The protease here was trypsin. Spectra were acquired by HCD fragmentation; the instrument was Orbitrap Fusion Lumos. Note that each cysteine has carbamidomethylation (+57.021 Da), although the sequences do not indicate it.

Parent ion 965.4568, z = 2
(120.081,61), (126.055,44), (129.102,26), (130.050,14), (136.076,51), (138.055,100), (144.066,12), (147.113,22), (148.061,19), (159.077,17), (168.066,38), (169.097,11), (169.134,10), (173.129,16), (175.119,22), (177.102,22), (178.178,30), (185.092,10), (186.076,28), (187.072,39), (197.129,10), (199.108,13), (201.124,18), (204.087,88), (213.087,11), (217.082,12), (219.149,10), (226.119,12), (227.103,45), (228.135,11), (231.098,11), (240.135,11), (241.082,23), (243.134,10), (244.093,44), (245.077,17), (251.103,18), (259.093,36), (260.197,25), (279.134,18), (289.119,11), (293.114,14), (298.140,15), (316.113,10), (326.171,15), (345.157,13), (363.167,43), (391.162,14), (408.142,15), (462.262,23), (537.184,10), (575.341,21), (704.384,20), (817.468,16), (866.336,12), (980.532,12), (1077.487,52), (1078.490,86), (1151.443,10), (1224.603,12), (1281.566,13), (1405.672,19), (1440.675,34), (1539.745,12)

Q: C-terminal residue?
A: Lysine, symbol K.

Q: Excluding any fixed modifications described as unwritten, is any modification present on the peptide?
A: Yes, list deamidation on Q2.

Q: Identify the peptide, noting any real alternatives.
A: GQ[Deamidated]GFVSEDEYLEISDIK
Confidence: 98%
Other candidates: -

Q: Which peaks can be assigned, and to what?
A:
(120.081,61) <imm F>, (126.055,44) <?>, (129.102,26) <y1-H2O>, (130.050,14) <?>, (136.076,51) <imm Y>, (138.055,100) <?>, (144.066,12) <?>, (147.113,22) <y1>, (148.061,19) <?>, (159.077,17) <a2>, (168.066,38) <?>, (169.097,11) <?>, (169.134,10) <?>, (173.129,16) <?>, (175.119,22) <?>, (177.102,22) <?>, (178.178,30) <?>, (185.092,10) <?>, (186.076,28) <?>, (187.072,39) <b2>, (197.129,10) <?>, (199.108,13) <?>, (201.124,18) <?>, (204.087,88) <?>, (213.087,11) <?>, (217.082,12) <?>, (219.149,10) <?>, (226.119,12) <?>, (227.103,45) <?>, (228.135,11) <?>, (231.098,11) <?>, (240.135,11) <?>, (241.082,23) <?>, (243.134,10) <?>, (244.093,44) <b3>, (245.077,17) <?>, (251.103,18) <?>, (259.093,36) <?>, (260.197,25) <y2>, (279.134,18) <?>, (289.119,11) <?>, (293.114,14) <?>, (298.140,15) <?>, (316.113,10) <?>, (326.171,15) <?>, (345.157,13) <?>, (363.167,43) <a4>, (391.162,14) <b4>, (408.142,15) <internal DEY>, (462.262,23) <?>, (537.184,10) <internal EDEY>, (575.341,21) <y5>, (704.384,20) <y6>, (817.468,16) <y7>, (866.336,12) <?>, (980.532,12) <y8>, (1077.487,52) <?>, (1078.490,86) <?>, (1151.443,10) <?>, (1224.603,12) <y10>, (1281.566,13) <?>, (1405.672,19) <?>, (1440.675,34) <y12>, (1539.745,12) <y13>

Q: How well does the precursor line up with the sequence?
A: Calculation gives m/z 965.4518, hence an error of +5.1 ppm.